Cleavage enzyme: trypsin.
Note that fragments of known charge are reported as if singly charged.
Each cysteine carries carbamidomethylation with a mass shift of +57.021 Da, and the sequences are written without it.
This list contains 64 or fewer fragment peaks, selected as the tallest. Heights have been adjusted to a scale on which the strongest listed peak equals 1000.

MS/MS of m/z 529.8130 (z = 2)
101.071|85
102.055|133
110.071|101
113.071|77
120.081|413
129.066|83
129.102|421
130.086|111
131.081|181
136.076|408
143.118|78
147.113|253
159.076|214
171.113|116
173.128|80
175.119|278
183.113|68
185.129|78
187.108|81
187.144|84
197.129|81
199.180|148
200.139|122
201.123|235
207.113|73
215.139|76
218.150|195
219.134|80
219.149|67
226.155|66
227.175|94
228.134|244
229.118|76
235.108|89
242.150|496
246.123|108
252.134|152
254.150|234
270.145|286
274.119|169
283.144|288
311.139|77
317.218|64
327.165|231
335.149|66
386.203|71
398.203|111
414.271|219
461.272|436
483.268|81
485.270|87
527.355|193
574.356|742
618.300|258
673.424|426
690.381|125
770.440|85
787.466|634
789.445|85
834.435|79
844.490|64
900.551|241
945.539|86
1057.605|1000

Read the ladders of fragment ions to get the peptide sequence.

The neutral mass calculated from the precursor m/z 529.8130 and charge 2+ is 1057.611 Da.

For the y series, read from the C-terminus and start from water plus a proton (19.018):
y1 147.113: +128.095 = K
y2 218.150: +71.037 = A
y3 317.218: +99.068 = V
y5 461.272: +144.054 = tentatively G + S, order unknown
y6 574.356: +113.084 = L/I
y7 673.424: +99.068 = V
y8 787.466: +114.042 = N
y9 900.551: +113.085 = L/I
Taking the last y ion from MH+ leaves 158.07 = tentatively A + S, or G + T, order unknown

For the b series, read from the N-terminus and start from a proton (1.007):
b2 159.076: +158.069 = tentatively A + S, or G + T, order unknown
b4 386.203: +227.127 = tentatively A + R, or L/I + N, or Q + V, order unknown
b5 485.270: +99.067 = V

These singly charged ions give only part of the sequence: <gap 158.069>LNVL<gap 144.054>VAK. I and L are not distinguished.

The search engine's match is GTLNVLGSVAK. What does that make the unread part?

158.069 Da is GT, whose residues add up to 158.069.
144.054 Da is GS, whose residues add up to 144.053.
The whole peptide comes to 1057.613 Da, against 1057.611 measured.

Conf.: 0.99
Fragment annotation:
m/z 147.113: y1
m/z 218.150: y2
m/z 317.218: y3
m/z 461.272: y5
m/z 574.356: y6
m/z 673.424: y7
m/z 787.466: y8
m/z 900.551: y9
m/z 159.076: b2
m/z 386.203: b4
m/z 485.270: b5
m/z 129.102: y1-H2O
m/z 130.086: y1-NH3
m/z 200.139: y2-H2O
m/z 201.123: y2-NH3
m/z 770.440: y8-NH3
m/z 254.150: b3-H2O
m/z 131.081: a2